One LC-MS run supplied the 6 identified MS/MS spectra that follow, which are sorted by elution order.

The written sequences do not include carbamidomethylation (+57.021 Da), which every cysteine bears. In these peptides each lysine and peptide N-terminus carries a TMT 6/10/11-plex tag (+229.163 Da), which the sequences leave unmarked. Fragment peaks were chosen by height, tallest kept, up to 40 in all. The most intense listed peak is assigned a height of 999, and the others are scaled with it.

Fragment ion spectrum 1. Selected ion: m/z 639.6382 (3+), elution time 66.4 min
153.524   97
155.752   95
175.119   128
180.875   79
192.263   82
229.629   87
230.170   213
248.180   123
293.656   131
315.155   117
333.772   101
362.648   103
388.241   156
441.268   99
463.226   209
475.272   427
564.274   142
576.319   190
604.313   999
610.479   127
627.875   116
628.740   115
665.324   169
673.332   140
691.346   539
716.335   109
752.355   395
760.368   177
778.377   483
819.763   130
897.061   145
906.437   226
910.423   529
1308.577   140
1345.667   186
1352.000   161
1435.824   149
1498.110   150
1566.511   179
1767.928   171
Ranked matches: {"TGSESSQTGTSTTSSRN": 0.99}
Molecular formula: C70[13C]4H126N23[15N]O35; Calculated monoisotopic mass: 1915.8922 Da; Protein match: Eukaryotic translation initiation factor 4B (EIF4B, P23588); Cleavage: one end was not made by the enzyme
Assigned peaks: 463.226 [y4], 564.274 [y5 +T], 665.324 [y6 +T], 752.355 [y7 +S], 910.423 [y9 +GT], 388.241 [b2 +TG], 475.272 [b3 +S], 604.313 [b4 +E], 691.346 [b5 +S], 778.377 [b6 +S], 906.437 [b7 +Q], 673.332 [b5-H2O], 760.368 [b6-H2O], 576.319 [a4], 230.170 [tag ion]

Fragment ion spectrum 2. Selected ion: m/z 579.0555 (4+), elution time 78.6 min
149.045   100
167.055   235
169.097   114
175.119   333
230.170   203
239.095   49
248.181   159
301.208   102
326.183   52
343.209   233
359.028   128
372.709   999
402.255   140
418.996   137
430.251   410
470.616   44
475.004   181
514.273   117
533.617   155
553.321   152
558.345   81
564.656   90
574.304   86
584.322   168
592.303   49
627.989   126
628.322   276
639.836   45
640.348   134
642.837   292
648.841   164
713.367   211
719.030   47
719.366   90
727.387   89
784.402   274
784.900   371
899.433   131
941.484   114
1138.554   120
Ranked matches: {"AEPGEGTRPATVGDSSARPAR as its M+2 isotope": 0.90}
Molecular formula: C92[13C]4H160N31[15N]O34; Calculated monoisotopic mass: 2310.1879 Da; Protein match: Death-inducer obliterator 1 (DIDO1, Q9BTC0)
Assigned peaks: 175.119 [y1 +R], 343.209 [y3 +PA], 372.709 [y7++], 642.837 [y13++], 533.617 [y16+++ +GTR], 941.484 [y19++ +PGE], 627.989 [y19+++], 301.208 [b1 +A], 430.251 [b2 +E], 584.322 [b4 +PG], 713.367 [b5 +E], 514.273 [b8++ +GTR], 648.841 [b11++ +PAT], 784.402 [b14++ +VGD], 326.183 [y3-NH3], 553.321 [y5-NH3], 640.348 [y6-NH3], 727.387 [y7-NH3], 899.433 [y9-NH3], 639.836 [b11-H2O++], 402.255 [a2], 574.304 [precursor-NH3++++], 169.097 [int PA], 230.170 [tag ion], 628.322 [y19+++ isotope], 784.900 [b14++ isotope]

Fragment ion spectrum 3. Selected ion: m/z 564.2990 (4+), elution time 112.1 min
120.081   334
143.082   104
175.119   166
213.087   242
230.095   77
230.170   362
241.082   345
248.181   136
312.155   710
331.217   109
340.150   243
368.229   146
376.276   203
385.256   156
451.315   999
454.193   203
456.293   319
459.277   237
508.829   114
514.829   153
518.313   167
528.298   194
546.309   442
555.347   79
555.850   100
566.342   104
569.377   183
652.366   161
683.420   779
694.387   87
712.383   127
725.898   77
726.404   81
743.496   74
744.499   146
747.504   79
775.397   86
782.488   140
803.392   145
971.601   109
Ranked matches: {"TQSPCFGDDDPAKK as its M+1 isotope": 0.99}
Molecular formula: C89[13C]12H160N21[15N]3O31S; Calculated monoisotopic mass: 2252.1716 Da; Protein match: Secernin-1 (SCRN1, Q12765)
Assigned peaks: 376.276 [y1 +K], 451.315 [y4++ +PAK], 508.829 [y5++ +D], 566.342 [y6++ +D], 652.366 [y8++ +GD], 725.898 [y9++ +F], 331.217 [b1 +T], 459.277 [b2 +Q], 546.309 [b3 +S], 803.392 [b5 +PC], 528.298 [b3-H2O], 518.313 [a3], 775.397 [a5], 120.081 [imm. F], 230.170 [tag ion], 726.404 [y9++ isotope]

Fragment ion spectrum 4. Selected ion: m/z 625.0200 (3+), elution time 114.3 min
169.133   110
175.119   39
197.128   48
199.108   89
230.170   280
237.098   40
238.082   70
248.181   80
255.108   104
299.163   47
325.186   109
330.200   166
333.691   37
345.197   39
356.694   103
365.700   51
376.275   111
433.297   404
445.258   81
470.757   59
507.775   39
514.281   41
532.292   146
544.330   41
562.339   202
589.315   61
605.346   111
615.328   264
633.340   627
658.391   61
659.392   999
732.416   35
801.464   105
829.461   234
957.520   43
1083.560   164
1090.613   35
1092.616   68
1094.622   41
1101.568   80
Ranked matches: {"GSASTPVQGSIPEGK": 0.99}
Molecular formula: C75[13C]8H139N19[15N]2O27; Calculated monoisotopic mass: 1872.0358 Da; Protein match: Arf-GAP domain and FG repeat-containing protein 2 (AGFG2, O95081)
Assigned peaks: 376.275 [y1 +K], 433.297 [y2 +G], 562.339 [y3 +E], 659.392 [y4 +P], 330.200 [y4++], 445.258 [b3 +GSA], 532.292 [b4 +S], 633.340 [b5 +T], 829.461 [b7 +PV], 957.520 [b8 +Q], 1101.568 [b10 +GS], 544.330 [y3-H2O], 514.281 [b4-H2O], 615.328 [b5-H2O], 1083.560 [b10-H2O], 605.346 [a5], 801.464 [a7], 169.133 [int PV-CO], 197.128 [int PV], 199.108 [int TP], 325.186 [int PVQ], 230.170 [tag ion]

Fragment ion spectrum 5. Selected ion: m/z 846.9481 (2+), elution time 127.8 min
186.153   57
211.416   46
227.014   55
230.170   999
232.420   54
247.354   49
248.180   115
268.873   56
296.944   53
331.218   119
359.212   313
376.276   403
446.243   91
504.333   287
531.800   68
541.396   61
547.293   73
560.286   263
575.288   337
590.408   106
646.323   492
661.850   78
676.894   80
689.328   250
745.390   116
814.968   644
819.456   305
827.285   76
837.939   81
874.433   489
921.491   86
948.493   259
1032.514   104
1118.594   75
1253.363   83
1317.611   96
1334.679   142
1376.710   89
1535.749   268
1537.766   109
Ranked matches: {"ESEAVEWQ[+0.9840]QK": 0.95}
Molecular formula: C69[13C]8H119N15[15N]2O25; Calculated monoisotopic mass: 1691.8772 Da; Protein match: Moesin (MSN, P26038)
Assigned peaks: 376.276 [y1 +K], 504.333 [y2 +Q], 819.456 [y4 +WQ[+0.9840]], 948.493 [y5 +E], 1118.594 [y7 +AV], 1334.679 [y9 +SE], 359.212 [b1 +E], 446.243 [b2 +S], 575.288 [b3 +E], 646.323 [b4 +A], 745.390 [b5 +V], 874.433 [b6 +E], 1317.611 [b9 +WQ[+0.9840]Q], 331.218 [a1], 547.293 [a3], 837.939 [precursor-H2O++], 230.170 [tag ion]

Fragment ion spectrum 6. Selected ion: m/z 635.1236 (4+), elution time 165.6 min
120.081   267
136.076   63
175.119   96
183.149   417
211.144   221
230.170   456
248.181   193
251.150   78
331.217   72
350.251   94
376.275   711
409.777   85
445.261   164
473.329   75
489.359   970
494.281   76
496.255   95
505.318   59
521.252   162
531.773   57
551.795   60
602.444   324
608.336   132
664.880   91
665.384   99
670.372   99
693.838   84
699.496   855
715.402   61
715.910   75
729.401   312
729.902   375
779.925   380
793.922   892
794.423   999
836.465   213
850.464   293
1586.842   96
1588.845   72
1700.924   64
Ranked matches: {"TNPGAFRELIEELHPIIK as its M+2 isotope": 0.99}
Molecular formula: C111[13C]8H193N27[15N]2O31; Calculated monoisotopic mass: 2534.4626 Da; Protein match: Protein furry homolog-like (FRYL, O94915)
Assigned peaks: 376.275 [y1 +K], 489.359 [y2 +I], 602.444 [y3 +I], 699.496 [y4 +P], 350.251 [y4++], 331.217 [b1 +T], 445.261 [b2 +N], 670.372 [b5 +PGA], 551.795 [b8++ +FRE], 608.336 [b9++ +L], 664.880 [b10++ +I], 729.401 [b11++ +E], 1586.842 [b12 +E], 793.922 [b12++], 850.464 [b13++ +L], 183.149 [int PI-CO], 211.144 [int PI], 251.150 [int LH], 120.081 [imm. F], 230.170 [tag ion], 665.384 [b10++ isotope], 729.902 [b11++ isotope], 794.423 [b12++ isotope]

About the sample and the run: Sample source (organism): Homo sapiens. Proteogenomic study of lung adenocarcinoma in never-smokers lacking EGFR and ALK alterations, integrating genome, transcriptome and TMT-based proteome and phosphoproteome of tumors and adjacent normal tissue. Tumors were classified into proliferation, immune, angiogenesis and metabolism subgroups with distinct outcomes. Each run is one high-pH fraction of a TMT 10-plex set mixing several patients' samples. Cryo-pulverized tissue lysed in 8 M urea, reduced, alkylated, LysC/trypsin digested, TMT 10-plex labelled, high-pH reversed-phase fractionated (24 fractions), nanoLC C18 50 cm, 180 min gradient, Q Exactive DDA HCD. The sample: material: lung tissue; clinical group: never-smoker lung adenocarcinoma without EGFR or ALK alteration; extract: tryptic peptides, high-pH reversed-phase fraction, global proteome; fraction: 10. Proteins were cut into peptides with trypsin. Acquisition: HCD on Q Exactive.